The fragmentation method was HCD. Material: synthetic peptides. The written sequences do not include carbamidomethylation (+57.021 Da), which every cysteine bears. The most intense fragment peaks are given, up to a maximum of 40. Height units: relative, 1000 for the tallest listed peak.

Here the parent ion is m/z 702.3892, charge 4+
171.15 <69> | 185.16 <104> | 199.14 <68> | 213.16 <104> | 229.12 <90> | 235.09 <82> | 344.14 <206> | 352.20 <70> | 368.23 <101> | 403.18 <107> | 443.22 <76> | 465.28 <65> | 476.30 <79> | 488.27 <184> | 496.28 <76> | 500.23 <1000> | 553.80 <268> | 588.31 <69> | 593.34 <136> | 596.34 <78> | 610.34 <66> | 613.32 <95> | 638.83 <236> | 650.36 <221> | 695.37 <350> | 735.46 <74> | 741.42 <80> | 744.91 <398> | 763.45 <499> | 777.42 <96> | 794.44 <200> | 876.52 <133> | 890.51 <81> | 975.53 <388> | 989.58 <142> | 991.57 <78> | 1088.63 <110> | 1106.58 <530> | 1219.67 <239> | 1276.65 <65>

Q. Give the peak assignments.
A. 171.15 [internal VV-28]; 185.16 [internal LV-28]; 199.14 [internal VV]; 213.16 [internal LV]; 229.12 [internal ID]; 235.09 [y2]; 344.14 [internal IDD]; 352.20 [b3]; 403.18 [y4]; 443.22 [internal DDLV]; 465.28 [b4]; 476.30 [internal PHKL]; 488.27 [y9^2]; 496.28 [b9^2]; 500.23 [y5]; 553.80 [b10^2]; 588.31 [y11^2]; 593.34 [b5]; 610.34 [b11^2]; 613.32 [y6]; 638.83 [y12^2]; 650.36 [b6]; 695.37 [y13^2]; 741.42 [y7]; 744.91 [y14^2]; 763.45 [b7]; 794.44 [y15^2]; 876.52 [b8]; 975.53 [y9]; 991.57 [b9]; 1106.58 [b10]; 1219.67 [b11]; 1276.65 [y12]

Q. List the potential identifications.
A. ITHLQGIIDDLVVLTAEPHKLPPASE (confident)

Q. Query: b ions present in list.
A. b3, b4, b5, b6, b7, b8, b9, b10 and b11.

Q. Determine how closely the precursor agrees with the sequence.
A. Using the theoretical m/z of 702.3892, one obtains an error of 0.0 ppm.

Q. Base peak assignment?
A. m/z 500.23 is labelled y5, which refers to the last 5 residues (PPASE), charge 1+.

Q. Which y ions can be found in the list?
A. y2, y4, y5, y6, y7, y9, y11, y12, y13, y14 and y15.